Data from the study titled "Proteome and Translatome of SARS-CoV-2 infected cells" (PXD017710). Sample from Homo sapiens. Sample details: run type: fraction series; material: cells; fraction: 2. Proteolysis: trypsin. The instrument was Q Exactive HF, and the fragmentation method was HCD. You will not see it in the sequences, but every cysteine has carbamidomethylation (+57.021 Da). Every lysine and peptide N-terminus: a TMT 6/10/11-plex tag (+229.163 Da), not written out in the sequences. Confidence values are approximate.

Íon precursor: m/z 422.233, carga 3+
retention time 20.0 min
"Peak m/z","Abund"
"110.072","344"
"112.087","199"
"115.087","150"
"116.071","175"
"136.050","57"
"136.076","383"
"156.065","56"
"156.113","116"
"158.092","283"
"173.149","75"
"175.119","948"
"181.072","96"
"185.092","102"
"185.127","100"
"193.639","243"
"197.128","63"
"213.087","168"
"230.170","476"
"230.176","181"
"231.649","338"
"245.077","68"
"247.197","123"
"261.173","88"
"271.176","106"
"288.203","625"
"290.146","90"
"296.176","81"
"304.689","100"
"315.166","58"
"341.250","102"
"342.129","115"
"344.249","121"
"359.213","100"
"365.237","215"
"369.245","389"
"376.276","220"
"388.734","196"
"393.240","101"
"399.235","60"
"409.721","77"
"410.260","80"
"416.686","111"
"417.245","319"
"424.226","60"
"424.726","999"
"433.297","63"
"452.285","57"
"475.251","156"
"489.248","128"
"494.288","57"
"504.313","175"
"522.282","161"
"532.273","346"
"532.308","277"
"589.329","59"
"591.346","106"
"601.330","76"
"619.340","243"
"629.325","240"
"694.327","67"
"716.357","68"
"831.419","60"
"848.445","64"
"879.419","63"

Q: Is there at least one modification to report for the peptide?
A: No, none to report.

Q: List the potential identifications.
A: {"RYSPDELR": "99%"}

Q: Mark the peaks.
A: 424.726 b5^2, 175.119 y1, 288.203 y2, 230.170 whole tag, 136.076 imm(Y), 532.273 y4, 417.245 y3, 158.092 y1-NH3, 532.308 b2-NH3, 619.340 b3-NH3, 193.639 b1^2, 629.325 y5, 112.087 imm(R-NH3), 213.087 internal PD, 489.248 b6^2, 342.129 internal PDE, 271.176 y2-NH3, 185.092 internal SP, 245.077 internal DE, 716.357 y6, 848.445 b5, 879.419 y7, 399.235 y3-H2O, 831.419 b5-NH3, 315.166 y5^2

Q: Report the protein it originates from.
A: PHD finger protein 10 (PHF10, Q8WUB8), residues 268 to 275.

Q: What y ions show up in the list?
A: y1, y2, y3, y4, y5, y6 and y7.